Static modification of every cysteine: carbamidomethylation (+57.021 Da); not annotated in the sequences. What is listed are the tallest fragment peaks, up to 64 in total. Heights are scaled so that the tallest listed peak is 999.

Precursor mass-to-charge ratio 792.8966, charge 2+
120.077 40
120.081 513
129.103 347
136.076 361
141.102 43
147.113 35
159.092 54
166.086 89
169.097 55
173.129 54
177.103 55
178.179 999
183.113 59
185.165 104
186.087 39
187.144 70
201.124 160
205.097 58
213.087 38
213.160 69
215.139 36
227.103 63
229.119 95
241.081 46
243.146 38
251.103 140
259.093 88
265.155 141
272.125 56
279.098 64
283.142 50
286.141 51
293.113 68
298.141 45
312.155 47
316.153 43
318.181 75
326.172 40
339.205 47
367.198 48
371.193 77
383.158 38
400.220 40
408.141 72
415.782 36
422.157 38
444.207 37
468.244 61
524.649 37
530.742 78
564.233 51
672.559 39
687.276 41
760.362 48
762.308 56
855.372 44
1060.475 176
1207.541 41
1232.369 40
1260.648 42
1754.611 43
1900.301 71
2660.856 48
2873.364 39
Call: LSDQCTGLQGFLVF
Estimated confidence: 99%
Close rivals: nothing close
Mods: only the fixed ones; Theoretical neutral mass: 1583.7654 Da; Explained intensity: 27%; Bond coverage: 8 of 13; Specificity: one end was not made by the enzyme
Identified fragments: y1 at 166.086, y2 at 265.155, b2 at 201.124, b3 at 316.153, b4 at 444.207, b7 at 762.308, b10 at 1060.475, b11 at 1207.541, b2-H2O at 183.113, b3-H2O at 298.141, b6-H2O at 687.276, a2 at 173.129, int GFL at 318.181, int TGLQ at 400.220, F immonium at 120.081

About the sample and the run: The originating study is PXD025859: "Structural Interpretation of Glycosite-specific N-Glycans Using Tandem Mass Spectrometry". Recorded for this sample: organism: Mus musculus; material: brain; treatment: hexosaminidase. Peptides were produced with trypsin as the protease. MS/MS on Orbitrap Fusion Lumos, fragmentation by HCD.